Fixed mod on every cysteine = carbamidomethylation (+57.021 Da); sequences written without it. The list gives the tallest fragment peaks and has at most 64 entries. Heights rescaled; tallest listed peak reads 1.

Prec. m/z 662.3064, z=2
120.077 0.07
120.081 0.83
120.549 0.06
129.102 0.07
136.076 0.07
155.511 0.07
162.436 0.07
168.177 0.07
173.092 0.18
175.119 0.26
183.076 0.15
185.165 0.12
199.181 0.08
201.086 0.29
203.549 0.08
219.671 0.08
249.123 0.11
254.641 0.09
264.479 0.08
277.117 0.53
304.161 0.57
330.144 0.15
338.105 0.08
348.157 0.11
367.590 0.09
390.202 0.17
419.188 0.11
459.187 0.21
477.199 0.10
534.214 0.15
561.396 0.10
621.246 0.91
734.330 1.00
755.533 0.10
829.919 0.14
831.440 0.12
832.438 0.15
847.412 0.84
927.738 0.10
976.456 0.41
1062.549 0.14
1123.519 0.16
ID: EAFELLSDDER
P(correct): 99%
PTMs: none | Molecular formula: C56H86N14O23 | Calculated monoisotopic mass: 1322.5990 Da | Precursor error: -0.6 ppm | Intensity explained: 78% | Bonds covered: 9 of 10 | Measured neutral mass: 1322.598 Da | Residues whose order the peaks leave open: E1-A2
Identified fragments: y1 at 175.12, y2 at 304.16, y3 at 419.19, y4 at 534.21, y5 at 621.25, y6 at 734.33, y7 at 847.41, y8 at 976.46, y9 at 1123.52, b2 at 201.09, b3 at 348.16, b4 at 477.20, b2-H2O at 183.08, b3-H2O at 330.14, b4-H2O at 459.19, a2 at 173.09, int FE-CO at 249.12, int FE at 277.12, int FEL at 390.20, immonium F at 120.08

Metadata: Digest: trypsin. Recorded on Orbitrap Fusion.